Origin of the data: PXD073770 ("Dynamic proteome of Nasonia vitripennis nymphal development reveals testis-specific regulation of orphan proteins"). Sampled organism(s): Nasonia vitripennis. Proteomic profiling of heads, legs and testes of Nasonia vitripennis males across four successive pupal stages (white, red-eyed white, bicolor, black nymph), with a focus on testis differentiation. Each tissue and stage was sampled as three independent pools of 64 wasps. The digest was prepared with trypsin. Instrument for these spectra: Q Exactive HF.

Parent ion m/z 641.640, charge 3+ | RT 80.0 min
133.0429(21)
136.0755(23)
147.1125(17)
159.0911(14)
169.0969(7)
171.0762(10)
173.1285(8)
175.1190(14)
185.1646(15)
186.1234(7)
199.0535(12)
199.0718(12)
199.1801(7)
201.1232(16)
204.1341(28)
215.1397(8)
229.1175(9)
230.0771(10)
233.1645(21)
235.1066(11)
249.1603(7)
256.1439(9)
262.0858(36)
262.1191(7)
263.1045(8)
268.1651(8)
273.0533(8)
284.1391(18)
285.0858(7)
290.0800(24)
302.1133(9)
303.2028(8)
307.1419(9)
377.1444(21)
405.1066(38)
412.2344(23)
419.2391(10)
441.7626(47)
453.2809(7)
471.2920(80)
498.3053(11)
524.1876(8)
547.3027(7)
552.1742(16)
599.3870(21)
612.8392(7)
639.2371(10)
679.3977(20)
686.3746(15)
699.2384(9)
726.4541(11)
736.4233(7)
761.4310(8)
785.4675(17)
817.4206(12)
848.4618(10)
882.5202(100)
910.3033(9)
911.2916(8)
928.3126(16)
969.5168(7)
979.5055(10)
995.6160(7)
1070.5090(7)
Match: C(+57.02)EDFFNDLPWKPAVGK
Posterior probability: 99%
Not ruled out: n/a
Molecular formula: C89H127N21O25S; Calculated mass: 1921.9033 Da; Bonds covered: 12 of 15; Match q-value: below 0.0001; Protein match: Laminin subunit beta-2 (100123956, A0A7M7H7N2); Protein's organism: Nasonia vitripennis; Precursor neutral mass: 1921.898 Da; Residues whose order the peaks leave open: C1-E2, N6-D7, P12-A13
Ion assignments: 133.0429 -> a1; 147.1125 -> y1; 159.0911 -> imm W; 169.0969 -> int. PA; 186.1234 -> y2-H2O; 201.1232 -> int. DL-CO; 204.1341 -> y2; 229.1175 -> int. DL; 230.0771 -> int. ND; 235.1066 -> int. DF-CO; 256.1439 -> int. PW-CO; 262.0858 -> a2; 262.1191 -> int. FN; 263.1045 -> int. DF; 268.1651 -> int. PAV; 284.1391 -> int. PW; 290.0800 -> b2; 303.2028 -> y3; 377.1444 -> int. FND; 405.1066 -> b3; 412.2344 -> int. PWK; 441.7626 -> y8^2+; 471.2920 -> y5; 498.3053 -> y9^2+; 547.3027 -> y10-NH3^2+; 552.1742 -> b4; 599.3870 -> y6; 612.8392 -> y11^2+; 686.3746 -> y12^2+; 699.2384 -> b5; 785.4675 -> y7; 817.4206 -> y14^2+; 882.5202 -> y8; 910.3033 -> b7-H2O; 911.2916 -> b7-NH3; 928.3126 -> b7